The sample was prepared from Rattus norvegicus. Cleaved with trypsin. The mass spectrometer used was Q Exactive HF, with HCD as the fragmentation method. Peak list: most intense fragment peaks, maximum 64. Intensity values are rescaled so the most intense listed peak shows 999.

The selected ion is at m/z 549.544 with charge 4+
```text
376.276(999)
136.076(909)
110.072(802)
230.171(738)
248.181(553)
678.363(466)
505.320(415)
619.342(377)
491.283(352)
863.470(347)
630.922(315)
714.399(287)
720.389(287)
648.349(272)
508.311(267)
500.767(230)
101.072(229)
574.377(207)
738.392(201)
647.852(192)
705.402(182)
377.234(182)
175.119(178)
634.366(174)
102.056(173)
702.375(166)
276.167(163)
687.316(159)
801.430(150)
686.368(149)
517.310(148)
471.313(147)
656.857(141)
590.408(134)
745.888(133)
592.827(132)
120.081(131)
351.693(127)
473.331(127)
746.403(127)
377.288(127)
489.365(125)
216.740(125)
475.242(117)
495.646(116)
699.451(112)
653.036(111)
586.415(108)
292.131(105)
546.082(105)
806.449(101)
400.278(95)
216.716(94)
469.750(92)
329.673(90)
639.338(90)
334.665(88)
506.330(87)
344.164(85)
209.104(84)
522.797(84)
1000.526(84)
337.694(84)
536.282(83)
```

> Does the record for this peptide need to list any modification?
Yes. The peptide carries the following: a TMT 6/10/11-plex tag on the N-terminus and a TMT 6/10/11-plex tag on K15.

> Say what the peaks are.
y1 +K(+229.16): 376.276
y2 +E: 505.320
y3 +E: 634.366
y4 +A: 705.402
y5 +T: 806.449
y6 +G: 863.470
y7 +H: 1000.526
y7++: 500.767
y8++ +A: 536.282
y9++ +L: 592.827
y10++ +Q: 656.857
y11++ +Y: 738.392
b1 +(+229.16)-F: 377.234
b2 +N: 491.283
b3 +Q: 619.342
b4 +T: 720.389
b11++: 745.888
y10-H2O++: 647.852
y10-NH3++: 648.349
b4-H2O: 702.375
internal-AH: 209.104
internal-YQ: 292.131
imm(Q): 101.072
imm(E): 102.056
imm(H): 110.072
imm(F): 120.081
imm(Y): 136.076
whole tag: 230.171

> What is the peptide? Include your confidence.
(+229.16)-FNQTYQLAHGTAEEK(+229.16)
Certainty: near certain, 99%

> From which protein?
Tubulin tyrosine ligase like 12 (Ttll12, D4A1Q9), residues 217 to 231.

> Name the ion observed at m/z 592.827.
Identity of m/z 592.827: y9++ - the last 9 residues (LAHGTAEEK), charge 2+.

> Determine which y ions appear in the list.
y1, y2, y3, y4, y5, y6, y7, y8, y9, y10 and y11.